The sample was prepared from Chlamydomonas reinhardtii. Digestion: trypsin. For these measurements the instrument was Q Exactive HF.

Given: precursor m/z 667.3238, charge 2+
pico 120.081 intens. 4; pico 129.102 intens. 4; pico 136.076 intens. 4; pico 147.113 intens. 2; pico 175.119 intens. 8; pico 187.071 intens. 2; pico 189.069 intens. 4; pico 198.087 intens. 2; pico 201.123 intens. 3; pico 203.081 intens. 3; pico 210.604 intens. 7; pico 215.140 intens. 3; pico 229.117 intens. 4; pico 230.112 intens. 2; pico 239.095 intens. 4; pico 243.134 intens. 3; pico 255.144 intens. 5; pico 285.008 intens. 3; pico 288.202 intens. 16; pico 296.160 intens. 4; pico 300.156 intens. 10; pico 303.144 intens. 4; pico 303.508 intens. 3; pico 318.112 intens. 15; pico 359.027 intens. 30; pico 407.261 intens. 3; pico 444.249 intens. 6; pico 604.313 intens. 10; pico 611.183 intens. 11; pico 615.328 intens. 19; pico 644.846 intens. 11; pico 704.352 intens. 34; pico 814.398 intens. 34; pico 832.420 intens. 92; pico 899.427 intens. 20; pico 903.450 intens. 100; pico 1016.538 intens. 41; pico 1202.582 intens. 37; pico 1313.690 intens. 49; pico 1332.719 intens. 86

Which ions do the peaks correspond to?
175.119 is y1, 288.202 is y2, 704.352 is y6, 832.420 is y7, 903.450 is y8, 1016.538 is y9, 1202.582 is y11, 189.069 is b2, 318.112 is b3, 814.398 is y7-H2O, 187.071 is internal-GE, 201.123 is internal-DI-CO, 215.140 is internal-EL-CO, 229.117 is internal-DI, 230.112 is internal-QT, 243.134 is internal-EL, 300.156 is internal-GEL

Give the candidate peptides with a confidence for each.
MGELAQTAEDIR (firm, 99%)

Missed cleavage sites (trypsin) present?
None.